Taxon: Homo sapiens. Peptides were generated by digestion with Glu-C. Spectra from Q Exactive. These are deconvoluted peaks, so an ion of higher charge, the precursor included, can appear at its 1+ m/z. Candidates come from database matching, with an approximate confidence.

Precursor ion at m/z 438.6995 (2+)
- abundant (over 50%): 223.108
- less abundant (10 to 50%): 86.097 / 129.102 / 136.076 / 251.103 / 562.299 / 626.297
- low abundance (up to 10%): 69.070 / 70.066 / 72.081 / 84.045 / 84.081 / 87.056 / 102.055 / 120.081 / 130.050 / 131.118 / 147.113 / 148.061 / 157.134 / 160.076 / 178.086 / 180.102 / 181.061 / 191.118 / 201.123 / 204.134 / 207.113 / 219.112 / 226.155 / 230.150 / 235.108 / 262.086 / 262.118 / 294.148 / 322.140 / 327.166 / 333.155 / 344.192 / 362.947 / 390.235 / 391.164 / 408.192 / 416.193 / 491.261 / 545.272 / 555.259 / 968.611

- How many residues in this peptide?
  Length: 7 residues.

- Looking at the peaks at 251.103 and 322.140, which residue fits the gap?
  Difference 71.037, in line with alanine (A) (residue mass 71.037).

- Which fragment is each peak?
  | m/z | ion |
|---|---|
| 147.113 | y1 +K |
| 294.148 | y2 +M[Oxidation] |
| 408.192 | y3 +N |
| 555.259 | y4 +F |
| 626.297 | y5 +A |
| 251.103 | b2 +SY |
| 322.140 | b3 +A |
| 129.102 | y1-H2O |
| 230.150 | y2-CH4SO |
| 344.192 | y3-CH4SO |
| 391.164 | y3-NH3 |
| 491.261 | y4-CH4SO |
| 562.299 | y5-CH4SO |
| 223.108 | a2 |
| 191.118 | internal AF-CO |
| 207.113 | internal YA-CO |
| 219.112 | internal AF |
| 235.108 | internal YA |
| 262.086 | internal NM[Oxidation] |
| 262.118 | internal FN |
| 333.155 | internal AFN |
| 84.081 | imm. K-NH3 |
| 87.056 | imm. N |
| 120.081 | imm. F |
| 136.076 | imm. Y |

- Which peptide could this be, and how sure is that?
  SYAFNM[Oxidation]K
Certainty: 99%
Alternatives: none close

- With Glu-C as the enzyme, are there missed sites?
  The peptide contains none.

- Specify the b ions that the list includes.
  b2 and b3.

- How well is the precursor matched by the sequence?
  Theoretical m/z = 438.6996, thus error = -0.3 ppm.

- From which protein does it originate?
  Heat shock 70 kDa protein 1-like (HSPA1L, P34931), residues 546 to 552; it is shared, with other genes numbering 2.